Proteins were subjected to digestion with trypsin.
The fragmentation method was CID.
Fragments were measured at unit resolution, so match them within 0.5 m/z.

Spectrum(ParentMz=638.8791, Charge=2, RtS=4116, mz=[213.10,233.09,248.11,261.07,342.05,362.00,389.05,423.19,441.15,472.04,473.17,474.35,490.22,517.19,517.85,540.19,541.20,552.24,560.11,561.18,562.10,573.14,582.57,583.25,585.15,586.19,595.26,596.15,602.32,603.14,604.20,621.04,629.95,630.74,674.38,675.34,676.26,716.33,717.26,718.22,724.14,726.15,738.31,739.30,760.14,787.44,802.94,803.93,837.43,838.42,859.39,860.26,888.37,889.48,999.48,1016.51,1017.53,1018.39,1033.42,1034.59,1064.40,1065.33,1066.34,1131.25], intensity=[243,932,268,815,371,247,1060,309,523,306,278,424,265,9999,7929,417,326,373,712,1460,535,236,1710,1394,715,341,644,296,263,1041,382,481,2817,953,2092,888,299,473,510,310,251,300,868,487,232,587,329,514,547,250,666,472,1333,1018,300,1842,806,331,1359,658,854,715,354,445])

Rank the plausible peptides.
1) PYQTLISLITK (very strong)

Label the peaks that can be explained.
precursor-H2O(2+) = 629.95, y6 = 674.38, y9 = 1016.51, y5 = 561.18, y8 = 888.37, b3 = 389.05, b5 = 603.14, a2 = 233.09, y6 13C = 675.34, b2 = 261.07, y9 13C = 1017.53, b5-H2O = 585.15, y7 = 787.44, y5 13C = 562.10, b6 = 716.33, y4 = 474.35, b5 13C = 604.20, b4-H2O = 472.04, y9-NH3 = 999.48, y2 = 248.11, b4 = 490.22

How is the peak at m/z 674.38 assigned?
m/z 674.38: y6, the last 6 residues (ISLITK), charge 1+.

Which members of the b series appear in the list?
b2, b3, b4, b5 and b6.

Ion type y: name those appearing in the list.
y2, y4, y5, y6, y7, y8 and y9.

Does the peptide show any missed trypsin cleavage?
Missed cleavages: none.